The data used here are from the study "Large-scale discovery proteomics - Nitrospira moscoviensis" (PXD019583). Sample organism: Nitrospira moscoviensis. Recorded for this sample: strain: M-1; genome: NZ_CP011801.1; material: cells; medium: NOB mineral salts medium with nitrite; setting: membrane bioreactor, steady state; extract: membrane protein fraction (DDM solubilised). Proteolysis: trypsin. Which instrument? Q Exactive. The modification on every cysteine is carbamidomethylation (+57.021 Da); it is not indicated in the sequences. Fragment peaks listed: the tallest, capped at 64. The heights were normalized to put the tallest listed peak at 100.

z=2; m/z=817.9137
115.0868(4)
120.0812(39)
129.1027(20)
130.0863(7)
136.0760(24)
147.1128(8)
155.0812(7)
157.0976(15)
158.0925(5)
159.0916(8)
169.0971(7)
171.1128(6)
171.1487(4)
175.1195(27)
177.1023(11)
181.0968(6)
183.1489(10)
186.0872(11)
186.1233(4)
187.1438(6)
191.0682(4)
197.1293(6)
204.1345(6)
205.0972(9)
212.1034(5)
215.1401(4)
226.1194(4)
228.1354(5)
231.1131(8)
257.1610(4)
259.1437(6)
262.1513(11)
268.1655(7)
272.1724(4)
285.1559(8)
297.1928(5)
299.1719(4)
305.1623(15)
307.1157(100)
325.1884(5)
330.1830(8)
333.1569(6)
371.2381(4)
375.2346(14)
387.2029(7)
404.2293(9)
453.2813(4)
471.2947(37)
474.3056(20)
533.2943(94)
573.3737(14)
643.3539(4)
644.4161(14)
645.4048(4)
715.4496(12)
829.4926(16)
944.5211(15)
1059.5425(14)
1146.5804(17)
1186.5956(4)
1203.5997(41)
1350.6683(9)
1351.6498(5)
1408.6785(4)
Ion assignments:
* 175.1195 = y1 +R
* 262.1513 = y2 +S
* 375.2346 = y3 +L
* 474.3056 = y4 +V
* 573.3737 = y5 +V
* 644.4161 = y6 +A
* 715.4496 = y7 +A
* 829.4926 = y8 +N
* 944.5211 = y9 +D
* 1059.5425 = y10 +D
* 1146.5804 = y11 +S
* 1203.5997 = y12 +G
* 1350.6683 = y13 +F
* 157.0976 = b2 +VG
* 228.1354 = b3 +A
* 285.1559 = b4 +G
* 158.0925 = y1-NH3
* 129.1027 = a2
* 257.1610 = a4
* 186.0872 = int(GAG)
* 333.1569 = int(GAGF)
* 120.0812 = imm(F)
Rank 1: VGAGFGSDDNAAVVLSR (very strong, 99%)
Modified residues: none; Calculated mass: 1633.8060 Da; Precursor mass error: +4.2 ppm; Species: Nitrospira moscoviensis; Observed mass: 1633.813 Da; Residues whose order the peaks leave open: V1-G2